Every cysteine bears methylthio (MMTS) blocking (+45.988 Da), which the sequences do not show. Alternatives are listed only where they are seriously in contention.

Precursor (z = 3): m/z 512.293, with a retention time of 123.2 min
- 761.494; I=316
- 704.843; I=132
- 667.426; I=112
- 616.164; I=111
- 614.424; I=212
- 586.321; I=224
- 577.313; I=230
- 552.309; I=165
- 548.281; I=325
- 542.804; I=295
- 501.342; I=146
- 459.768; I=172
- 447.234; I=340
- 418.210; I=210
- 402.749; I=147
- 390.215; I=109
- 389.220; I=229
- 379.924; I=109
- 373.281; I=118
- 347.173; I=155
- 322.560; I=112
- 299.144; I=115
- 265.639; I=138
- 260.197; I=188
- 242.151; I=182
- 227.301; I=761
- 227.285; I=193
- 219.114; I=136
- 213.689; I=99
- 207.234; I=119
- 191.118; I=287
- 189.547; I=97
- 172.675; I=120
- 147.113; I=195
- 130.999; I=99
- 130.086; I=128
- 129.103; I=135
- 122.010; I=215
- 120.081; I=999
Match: AFQAVEQFLQILK (secure, 99%)
Modified residues: none
Intensity explained: 44%
Bonds covered: 9 of 12
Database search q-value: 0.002
Precursor neutral mass: 1533.857 Da
Matched peaks: y1 147.113, y2 260.197, y3 373.281, y4 501.342, y5 614.424, y6 761.494, b2 219.114, b3 347.173, b4 418.210, y1-H2O 129.103, y1-NH3 130.086, a2 191.118, a4 390.215, QFL internal 389.220, Imm-F 120.081

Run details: Sample source (organism): Arabidopsis thaliana. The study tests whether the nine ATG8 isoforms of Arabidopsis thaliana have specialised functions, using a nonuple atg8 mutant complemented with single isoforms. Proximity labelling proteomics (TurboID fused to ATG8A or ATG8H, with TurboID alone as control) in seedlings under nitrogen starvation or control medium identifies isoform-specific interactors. The sample: strain: Col-0; material: seedlings, 7-day-old; extract: streptavidin pull-down of biotinylated proteins, on-bead trypsin digest. Enzymatic digestion was performed using trypsin. Acquired on Orbitrap Exploris 480 with HCD.